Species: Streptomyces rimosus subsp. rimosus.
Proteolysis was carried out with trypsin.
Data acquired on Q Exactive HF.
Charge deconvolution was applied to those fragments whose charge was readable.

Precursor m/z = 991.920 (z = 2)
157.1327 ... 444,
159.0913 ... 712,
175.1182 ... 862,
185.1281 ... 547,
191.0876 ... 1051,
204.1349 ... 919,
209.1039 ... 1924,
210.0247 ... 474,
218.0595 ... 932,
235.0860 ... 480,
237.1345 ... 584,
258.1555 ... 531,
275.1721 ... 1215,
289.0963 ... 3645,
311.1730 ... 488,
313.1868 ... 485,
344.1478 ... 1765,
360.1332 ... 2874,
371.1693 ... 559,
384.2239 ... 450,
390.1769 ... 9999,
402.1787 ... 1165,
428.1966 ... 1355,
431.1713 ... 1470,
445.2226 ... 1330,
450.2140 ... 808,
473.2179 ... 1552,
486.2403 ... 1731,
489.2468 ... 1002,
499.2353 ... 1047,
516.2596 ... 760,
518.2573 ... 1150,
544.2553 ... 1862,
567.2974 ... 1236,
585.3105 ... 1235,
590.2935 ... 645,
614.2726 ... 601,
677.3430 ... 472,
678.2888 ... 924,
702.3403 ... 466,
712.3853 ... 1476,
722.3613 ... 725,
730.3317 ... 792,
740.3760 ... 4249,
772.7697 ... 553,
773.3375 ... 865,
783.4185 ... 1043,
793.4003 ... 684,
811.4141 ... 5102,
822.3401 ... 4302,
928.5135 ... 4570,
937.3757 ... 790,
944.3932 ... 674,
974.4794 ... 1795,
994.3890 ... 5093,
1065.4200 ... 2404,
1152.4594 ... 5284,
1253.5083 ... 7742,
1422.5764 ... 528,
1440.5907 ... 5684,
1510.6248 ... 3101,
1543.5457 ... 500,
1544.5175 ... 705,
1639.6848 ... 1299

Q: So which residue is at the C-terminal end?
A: K, that is, lysine.

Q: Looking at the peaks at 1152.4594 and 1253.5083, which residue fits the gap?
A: Taking the difference yields 101.0489, in agreement with threonine (T), residue mass 101.0477.

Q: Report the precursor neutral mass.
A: M = (m/z − 1.00728) × 2 = 1981.825 Da.

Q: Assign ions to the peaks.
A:
* 204.1349 = y2 +GK
* 275.1721 = y3 +A
* 518.2573 = y6 +GAD
* 678.2888 = y7 +C[Carbamidomethyl]
* 822.3401 = y9 +GS
* 937.3757 = y10 +D
* 994.3890 = y11 +G
* 1065.4200 = y12 +A
* 1152.4594 = y13 +S
* 1253.5083 = y14 +T
* 1510.6248 = y16 +AW
* 185.1281 = b2 +AL
* 402.1787 = b4 +C[Carbamidomethyl]G
* 473.2179 = b5 +A
* 544.2553 = b6 +A
* 730.3317 = b7 +W
* 157.1327 = a2
* 445.2226 = a5
* 516.2596 = a6
* 702.3403 = a7
* 289.0963 = int(C[Carbamidomethyl]GA)
* 360.1332 = int(C[Carbamidomethyl]GAA)
* 159.0913 = imm. W

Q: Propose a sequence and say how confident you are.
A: {"ALC[Carbamidomethyl]GAAWTSAGDGSC[Carbamidomethyl]GADAGK": "99%"}

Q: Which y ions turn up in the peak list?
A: y2, y3, y6, y7, y9, y10, y11, y12, y13, y14 and y16.

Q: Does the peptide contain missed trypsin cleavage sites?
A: No missed sites.

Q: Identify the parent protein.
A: Hydrolase YutF (yutF, A0ABY3Z9J9), residues 317 to 337.

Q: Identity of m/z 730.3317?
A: m/z: 730.3317 | Ion: b7 | Description: the first 7 residues (ALCGAAW), charge 1+